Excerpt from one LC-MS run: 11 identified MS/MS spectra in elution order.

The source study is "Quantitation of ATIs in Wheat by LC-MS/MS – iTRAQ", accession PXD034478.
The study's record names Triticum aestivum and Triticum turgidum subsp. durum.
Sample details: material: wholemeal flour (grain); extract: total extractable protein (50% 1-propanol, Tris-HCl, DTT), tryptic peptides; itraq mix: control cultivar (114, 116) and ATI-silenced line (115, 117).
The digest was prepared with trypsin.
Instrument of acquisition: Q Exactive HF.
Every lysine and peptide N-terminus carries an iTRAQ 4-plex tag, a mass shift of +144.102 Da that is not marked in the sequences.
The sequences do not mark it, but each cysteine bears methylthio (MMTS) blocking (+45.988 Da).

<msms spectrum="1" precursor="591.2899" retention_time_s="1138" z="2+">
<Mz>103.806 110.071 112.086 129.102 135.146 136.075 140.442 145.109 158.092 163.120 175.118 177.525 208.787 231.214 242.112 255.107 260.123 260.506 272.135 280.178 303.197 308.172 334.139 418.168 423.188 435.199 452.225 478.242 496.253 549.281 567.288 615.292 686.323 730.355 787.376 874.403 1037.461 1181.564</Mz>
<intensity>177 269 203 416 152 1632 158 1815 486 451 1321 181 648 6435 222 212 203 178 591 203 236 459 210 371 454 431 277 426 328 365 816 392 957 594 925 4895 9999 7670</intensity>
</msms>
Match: YSTAYYNR, almost certain, 99%
Observed mass: 1180.565 Da
Fragment matches: 112.09 -> immonium R-NH3; 136.08 -> immonium Y; 145.11 -> tag ion; 158.09 -> y1-NH3; 175.12 -> y1; 242.11 -> int(STA-H2O); 260.12 -> int(STA); 272.14 -> y2-NH3; 280.18 -> a1; 308.17 -> b1; 423.19 -> int(STAY); 435.20 -> y3-NH3; 452.23 -> y3; 478.24 -> b3-H2O; 496.25 -> b3; 549.28 -> b4-H2O; 567.29 -> b4; 615.29 -> y4; 686.32 -> y5; 730.36 -> b5; 787.38 -> y6; 874.40 -> y7; 1181.56 -> precursor

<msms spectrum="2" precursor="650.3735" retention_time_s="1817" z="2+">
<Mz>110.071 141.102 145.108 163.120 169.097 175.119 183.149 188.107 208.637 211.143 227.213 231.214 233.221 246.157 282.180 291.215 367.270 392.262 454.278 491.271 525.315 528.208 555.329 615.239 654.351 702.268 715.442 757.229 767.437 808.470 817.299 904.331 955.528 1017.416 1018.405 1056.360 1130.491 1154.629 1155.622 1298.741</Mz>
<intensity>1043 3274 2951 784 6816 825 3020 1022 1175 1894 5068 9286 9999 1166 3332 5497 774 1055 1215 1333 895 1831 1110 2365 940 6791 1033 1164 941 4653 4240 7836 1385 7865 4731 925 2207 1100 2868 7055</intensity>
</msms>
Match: TVTSLEAYK, highly likely, 90%
Observed mass: 1298.732 Da
Fragment matches: 145.11 -> tag ion; 246.16 -> b1; 291.22 -> y1; 454.28 -> y2; 525.32 -> y3; 654.35 -> y4; 767.44 -> y5; 955.53 -> y7

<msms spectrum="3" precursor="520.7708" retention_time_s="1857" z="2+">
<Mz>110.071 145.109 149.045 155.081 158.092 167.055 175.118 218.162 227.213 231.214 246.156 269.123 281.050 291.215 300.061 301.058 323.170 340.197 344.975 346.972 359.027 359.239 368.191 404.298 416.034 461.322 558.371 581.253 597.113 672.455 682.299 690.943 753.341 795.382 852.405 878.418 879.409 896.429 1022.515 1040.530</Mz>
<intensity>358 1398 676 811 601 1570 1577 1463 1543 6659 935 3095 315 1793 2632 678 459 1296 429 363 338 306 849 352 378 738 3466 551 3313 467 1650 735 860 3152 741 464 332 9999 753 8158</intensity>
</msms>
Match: TLTSCGIR, almost certain, 99%
Taxon: Triticum turgidum; Observed mass: 1039.527 Da
Fragment matches: 145.11 -> tag ion; 158.09 -> y1-NH3; 175.12 -> y1; 218.16 -> a1; 246.16 -> b1; 359.24 -> b2; 581.25 -> y5; 682.30 -> y6; 753.34 -> b6; 795.38 -> y7; 1040.53 -> precursor

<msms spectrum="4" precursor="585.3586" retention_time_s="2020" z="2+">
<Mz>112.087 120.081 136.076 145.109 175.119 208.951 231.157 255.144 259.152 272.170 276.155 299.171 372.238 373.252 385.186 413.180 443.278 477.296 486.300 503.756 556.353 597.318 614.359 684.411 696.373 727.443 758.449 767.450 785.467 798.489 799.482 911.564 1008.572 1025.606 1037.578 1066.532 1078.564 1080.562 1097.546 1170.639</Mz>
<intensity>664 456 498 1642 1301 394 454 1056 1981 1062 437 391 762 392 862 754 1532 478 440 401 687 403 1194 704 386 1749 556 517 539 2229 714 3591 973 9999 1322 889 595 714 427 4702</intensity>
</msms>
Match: NLALQTLPR, almost certain, 99%
Observed mass: 1168.703 Da
Fragment matches: 112.09 -> immonium R-NH3; 145.11 -> tag ion; 175.12 -> y1; 231.16 -> a1; 255.14 -> y2-NH3; 259.15 -> b1; 272.17 -> y2; 299.17 -> y5-NH3^2; 372.24 -> b2; 443.28 -> b3; 486.30 -> y4; 556.35 -> b4; 614.36 -> y5; 684.41 -> b5; 727.44 -> y6; 767.45 -> b6-H2O; 785.47 -> b6; 798.49 -> y7; 911.56 -> y8

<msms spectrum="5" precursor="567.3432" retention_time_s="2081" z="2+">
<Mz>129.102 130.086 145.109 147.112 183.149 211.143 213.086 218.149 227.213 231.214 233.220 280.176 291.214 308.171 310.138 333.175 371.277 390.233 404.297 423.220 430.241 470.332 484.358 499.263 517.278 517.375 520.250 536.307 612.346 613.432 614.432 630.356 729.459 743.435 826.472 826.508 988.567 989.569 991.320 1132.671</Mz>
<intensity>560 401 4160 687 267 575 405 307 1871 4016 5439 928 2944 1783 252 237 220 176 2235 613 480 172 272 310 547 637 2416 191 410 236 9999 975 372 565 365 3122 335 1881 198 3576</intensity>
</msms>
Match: YPDPLIK, almost certain, 99%
Observed mass: 1132.672 Da
Fragment matches: 145.11 -> tag ion; 183.15 -> int(PL-CO); 211.14 -> int(PL); 213.09 -> int(PD); 280.18 -> a1; 291.21 -> y1; 308.17 -> b1; 310.14 -> int(PDP); 404.30 -> y2; 423.22 -> int(PDPL); 517.38 -> y3; 520.25 -> b3; 536.31 -> int(PDPLI); 614.43 -> y4; 729.46 -> y5; 826.51 -> y6

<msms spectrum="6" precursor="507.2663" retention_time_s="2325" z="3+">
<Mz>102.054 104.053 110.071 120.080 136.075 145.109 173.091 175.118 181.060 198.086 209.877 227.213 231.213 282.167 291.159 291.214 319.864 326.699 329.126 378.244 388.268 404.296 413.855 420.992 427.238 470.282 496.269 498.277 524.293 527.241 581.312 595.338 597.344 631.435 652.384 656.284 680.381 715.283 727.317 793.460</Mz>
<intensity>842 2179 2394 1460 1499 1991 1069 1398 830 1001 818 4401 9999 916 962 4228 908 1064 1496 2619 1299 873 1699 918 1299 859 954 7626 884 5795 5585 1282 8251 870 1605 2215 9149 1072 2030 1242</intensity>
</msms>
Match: HLEGVLAECSK, almost certain, 99%
Observed mass: 1518.777 Da
Fragment matches: 102.05 -> immonium E; 110.07 -> immonium H; 145.11 -> tag ion; 282.17 -> b1; 291.16 -> b4^2; 291.21 -> y1; 378.24 -> y2; 524.29 -> b3; 527.24 -> y3; 581.31 -> b4; 652.38 -> a5; 656.28 -> y4; 680.38 -> b5; 727.32 -> y5; 793.46 -> b6

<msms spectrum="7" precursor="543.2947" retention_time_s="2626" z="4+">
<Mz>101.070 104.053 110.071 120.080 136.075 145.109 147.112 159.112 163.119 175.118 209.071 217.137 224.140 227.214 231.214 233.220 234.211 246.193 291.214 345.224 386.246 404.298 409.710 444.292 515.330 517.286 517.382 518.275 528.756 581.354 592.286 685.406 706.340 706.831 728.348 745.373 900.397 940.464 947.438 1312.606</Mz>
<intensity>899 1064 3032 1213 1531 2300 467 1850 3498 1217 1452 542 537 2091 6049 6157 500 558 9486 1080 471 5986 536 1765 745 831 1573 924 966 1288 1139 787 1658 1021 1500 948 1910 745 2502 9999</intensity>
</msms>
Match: LGSDIDSDHVEVINQIK, highly likely, 90%
Observed mass: 2169.150 Da
Fragment matches: 101.07 -> immonium Q; 110.07 -> immonium H; 145.11 -> tag ion; 291.21 -> y1; 404.30 -> y2; 515.33 -> y3-NH3; 592.29 -> b10^2; 706.34 -> b12^2; 745.37 -> b6; 940.46 -> b16^2; 947.44 -> b8; 1312.61 -> b11

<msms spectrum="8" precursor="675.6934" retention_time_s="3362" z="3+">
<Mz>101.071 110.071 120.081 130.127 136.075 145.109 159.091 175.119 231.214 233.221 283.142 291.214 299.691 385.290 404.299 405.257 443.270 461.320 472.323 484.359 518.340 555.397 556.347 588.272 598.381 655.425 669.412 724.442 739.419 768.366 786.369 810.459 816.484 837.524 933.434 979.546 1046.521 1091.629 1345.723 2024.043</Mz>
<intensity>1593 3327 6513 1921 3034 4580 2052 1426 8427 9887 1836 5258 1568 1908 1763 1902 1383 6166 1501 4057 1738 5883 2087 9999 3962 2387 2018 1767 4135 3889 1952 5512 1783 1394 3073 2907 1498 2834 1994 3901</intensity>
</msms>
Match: EGAADPTFLYFAHGLK, almost certain, 99%
Observed mass: 2024.058 Da
Fragment matches: 110.07 -> immonium H; 120.08 -> immonium F; 136.08 -> immonium Y; 145.11 -> tag ion; 291.21 -> y1; 299.69 -> y4^2; 404.30 -> y2; 461.32 -> y3; 588.27 -> b5; 598.38 -> y4; 669.41 -> y5; 768.37 -> b7-H2O; 786.37 -> b7; 816.48 -> y6; 933.43 -> b8; 979.55 -> y7; 1046.52 -> b9

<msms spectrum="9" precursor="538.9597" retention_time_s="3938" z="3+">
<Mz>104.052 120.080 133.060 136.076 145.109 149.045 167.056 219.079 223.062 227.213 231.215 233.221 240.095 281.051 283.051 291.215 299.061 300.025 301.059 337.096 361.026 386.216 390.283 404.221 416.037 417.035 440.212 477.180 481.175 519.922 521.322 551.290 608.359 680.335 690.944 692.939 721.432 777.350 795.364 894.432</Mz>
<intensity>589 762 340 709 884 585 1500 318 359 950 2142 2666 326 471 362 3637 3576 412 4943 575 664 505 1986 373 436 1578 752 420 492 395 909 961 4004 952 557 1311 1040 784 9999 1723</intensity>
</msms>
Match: GTTFEDVISMVK, almost certain, 99%
Observed mass: 1613.857 Da
Fragment matches: 104.05 -> immonium M; 120.08 -> immonium F; 145.11 -> tag ion; 219.08 -> int(SM); 291.22 -> y1; 386.22 -> b3-H2O; 390.28 -> y2; 404.22 -> b3; 521.32 -> y3; 551.29 -> b4; 608.36 -> y4; 680.34 -> b5; 721.43 -> y5; 777.35 -> b6-H2O; 795.36 -> b6; 894.43 -> b7

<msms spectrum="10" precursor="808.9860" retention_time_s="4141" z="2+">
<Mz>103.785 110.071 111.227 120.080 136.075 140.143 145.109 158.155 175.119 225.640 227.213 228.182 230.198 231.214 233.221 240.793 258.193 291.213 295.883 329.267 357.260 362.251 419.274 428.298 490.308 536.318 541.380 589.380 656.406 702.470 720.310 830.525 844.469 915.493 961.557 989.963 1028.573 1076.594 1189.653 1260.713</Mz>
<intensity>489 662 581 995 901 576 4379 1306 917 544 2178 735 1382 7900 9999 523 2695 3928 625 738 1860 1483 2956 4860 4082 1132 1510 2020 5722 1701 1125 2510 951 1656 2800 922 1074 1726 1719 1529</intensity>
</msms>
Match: LVALDMGALVAGAK, almost certain, 99%
Observed mass: 1615.957 Da
Fragment matches: 145.11 -> tag ion; 230.20 -> a1; 258.19 -> b1; 291.21 -> y1; 329.27 -> a2; 357.26 -> b2; 362.25 -> y2; 419.27 -> y3; 428.30 -> b3; 490.31 -> y4; 541.38 -> b4; 589.38 -> y5; 656.41 -> b5; 702.47 -> y6; 830.53 -> y8; 844.47 -> b7; 915.49 -> b8; 961.56 -> y9; 1076.59 -> y10; 1189.65 -> y11; 1260.71 -> y12

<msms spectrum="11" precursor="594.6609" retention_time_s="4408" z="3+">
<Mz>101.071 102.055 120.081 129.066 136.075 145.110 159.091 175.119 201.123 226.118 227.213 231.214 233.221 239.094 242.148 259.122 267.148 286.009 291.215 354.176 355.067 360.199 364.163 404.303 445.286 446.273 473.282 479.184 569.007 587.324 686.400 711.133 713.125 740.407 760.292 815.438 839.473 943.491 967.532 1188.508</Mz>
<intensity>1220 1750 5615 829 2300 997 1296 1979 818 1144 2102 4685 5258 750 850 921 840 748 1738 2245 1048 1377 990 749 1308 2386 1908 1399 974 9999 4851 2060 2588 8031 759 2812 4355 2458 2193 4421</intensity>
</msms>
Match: TNLNVEQVFFSIAR, almost certain, 99%
Observed mass: 1780.961 Da
Fragment matches: 101.07 -> immonium Q; 102.06 -> immonium E; 120.08 -> immonium F; 145.11 -> tag ion; 175.12 -> y1; 201.12 -> int(SI); 360.20 -> b2; 445.29 -> a3; 446.27 -> y4; 473.28 -> b3; 587.32 -> b4; 686.40 -> b5; 740.41 -> y6; 815.44 -> b6; 839.47 -> y7; 943.49 -> b7; 967.53 -> y8